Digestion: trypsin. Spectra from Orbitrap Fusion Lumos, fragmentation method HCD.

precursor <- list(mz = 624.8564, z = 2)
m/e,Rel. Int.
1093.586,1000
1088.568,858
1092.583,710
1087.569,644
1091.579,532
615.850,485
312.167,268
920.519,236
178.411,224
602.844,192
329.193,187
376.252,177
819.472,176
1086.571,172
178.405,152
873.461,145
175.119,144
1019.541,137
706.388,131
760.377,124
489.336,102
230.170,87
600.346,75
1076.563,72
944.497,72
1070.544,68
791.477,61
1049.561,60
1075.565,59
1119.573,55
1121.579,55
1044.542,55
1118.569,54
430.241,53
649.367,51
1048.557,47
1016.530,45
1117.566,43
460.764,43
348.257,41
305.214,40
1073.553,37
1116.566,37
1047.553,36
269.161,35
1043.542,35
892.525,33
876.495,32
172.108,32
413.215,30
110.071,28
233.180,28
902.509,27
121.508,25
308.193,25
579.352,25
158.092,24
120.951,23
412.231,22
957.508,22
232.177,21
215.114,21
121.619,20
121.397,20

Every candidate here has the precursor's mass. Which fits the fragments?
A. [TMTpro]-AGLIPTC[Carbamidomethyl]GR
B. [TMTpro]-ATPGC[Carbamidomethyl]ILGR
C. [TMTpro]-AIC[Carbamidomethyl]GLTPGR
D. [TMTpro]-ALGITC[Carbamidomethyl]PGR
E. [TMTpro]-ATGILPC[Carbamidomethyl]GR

Option C. Matched fragment ions of the b and y series: 3 for A, 3 for B, 12 for C, 7 for D and 3 for E.

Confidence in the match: 99%
Interpreted peaks:
* 158.092 = y_1-NH3
* 175.119 = y_1
* 215.114 = y_2-NH3
* 305.214 = whole tag
* 312.167 = y_3-NH3
* 329.193 = y_3
* 348.257 = a_1
* 376.252 = b_1
* 412.231 = y_4-H2O
* 413.215 = y_4-NH3
* 430.241 = y_4
* 489.336 = b_2
* 600.346 = y_6
* 615.850 = precursor-H2O++
* 649.367 = b_3
* 706.388 = b_4
* 760.377 = y_7
* 791.477 = a_5
* 819.472 = b_5
* 873.461 = y_8
* 892.525 = a_6
* 902.509 = b_6-H2O
* 920.519 = b_6